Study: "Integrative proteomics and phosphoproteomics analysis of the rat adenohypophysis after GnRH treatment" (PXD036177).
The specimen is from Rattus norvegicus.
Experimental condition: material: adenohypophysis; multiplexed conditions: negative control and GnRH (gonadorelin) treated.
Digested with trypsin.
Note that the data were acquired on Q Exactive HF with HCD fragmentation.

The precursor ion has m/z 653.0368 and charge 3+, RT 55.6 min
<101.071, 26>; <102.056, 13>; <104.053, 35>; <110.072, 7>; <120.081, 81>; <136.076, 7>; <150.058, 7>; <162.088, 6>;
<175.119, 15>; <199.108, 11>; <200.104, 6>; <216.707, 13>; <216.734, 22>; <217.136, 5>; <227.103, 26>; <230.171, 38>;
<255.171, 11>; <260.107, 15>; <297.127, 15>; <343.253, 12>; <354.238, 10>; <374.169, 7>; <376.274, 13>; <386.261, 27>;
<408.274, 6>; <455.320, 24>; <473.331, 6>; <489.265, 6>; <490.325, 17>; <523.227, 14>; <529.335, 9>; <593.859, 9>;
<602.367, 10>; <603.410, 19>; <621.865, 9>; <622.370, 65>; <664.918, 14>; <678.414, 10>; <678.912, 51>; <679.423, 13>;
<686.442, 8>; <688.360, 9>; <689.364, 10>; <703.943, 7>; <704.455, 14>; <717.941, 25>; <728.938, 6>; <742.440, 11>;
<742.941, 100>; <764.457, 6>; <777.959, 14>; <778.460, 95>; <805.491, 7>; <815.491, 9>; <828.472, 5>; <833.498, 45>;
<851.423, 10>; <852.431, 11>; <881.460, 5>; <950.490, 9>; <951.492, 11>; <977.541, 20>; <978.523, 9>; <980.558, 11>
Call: (+229.16)-LFITEFPK(+229.16)PEFM, probability 99%
PTMs: a TMT 6/10/11-plex tag on the N-terminus and a TMT 6/10/11-plex tag on K8
Monoisotopic mass: 1956.0836 Da
Precursor error: +2.5 ppm
Bonds covered: 9 of 11
Species: Rattus norvegicus
Precursor neutral mass: 1956.089 Da
Cleavage: one end was not made by the enzyme
Order not fixed by the main ion series: P7-K8, P9-E10
Peak assignments:
* 102.056 = immonium E
* 104.053 = immonium M
* 120.081 = immonium F
* 150.058 = y1
* 230.171 = tag ion
* 297.127 = y2
* 343.253 = b1
* 374.169 = internal EFP
* 489.265 = y6^2+
* 490.325 = b2
* 523.227 = y4
* 603.410 = b3
* 686.442 = b4-18
* 704.455 = b4
* 717.941 = b8^2+
* 815.491 = b5-18
* 833.498 = b5
* 977.541 = y6
* 980.558 = b6